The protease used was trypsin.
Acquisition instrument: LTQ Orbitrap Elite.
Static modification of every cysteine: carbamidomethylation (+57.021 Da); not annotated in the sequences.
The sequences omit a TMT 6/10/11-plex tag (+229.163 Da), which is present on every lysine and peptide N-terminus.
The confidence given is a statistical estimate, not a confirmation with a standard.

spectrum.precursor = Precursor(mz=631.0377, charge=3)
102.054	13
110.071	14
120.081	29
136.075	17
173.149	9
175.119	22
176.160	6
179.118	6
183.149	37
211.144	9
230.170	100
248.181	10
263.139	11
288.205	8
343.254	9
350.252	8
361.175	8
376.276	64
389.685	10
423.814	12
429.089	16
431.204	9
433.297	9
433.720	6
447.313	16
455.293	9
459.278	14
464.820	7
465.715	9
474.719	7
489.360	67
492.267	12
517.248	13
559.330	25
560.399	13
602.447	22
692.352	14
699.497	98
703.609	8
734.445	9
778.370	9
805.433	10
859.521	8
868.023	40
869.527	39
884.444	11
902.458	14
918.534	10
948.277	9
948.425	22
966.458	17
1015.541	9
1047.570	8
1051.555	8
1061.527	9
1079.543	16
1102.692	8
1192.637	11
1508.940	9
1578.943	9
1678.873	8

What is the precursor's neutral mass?
It comes to 1890.091 Da, via (m/z − 1.00728) × 3.

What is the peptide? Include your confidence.
TQM[+15.9949]DGTSLLPILK - 0.99

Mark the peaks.
230.17 → cleaved tag
350.25 → y4 2+
376.28 → y1
459.28 → b2
489.36 → y2
602.45 → y3
699.50 → y4
778.37 → b5
948.43 → b7-H2O
966.46 → b7
1061.53 → b8-H2O
1079.54 → b8

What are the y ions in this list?
y1, y2, y3 and y4.

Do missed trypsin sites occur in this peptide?
Count: 0.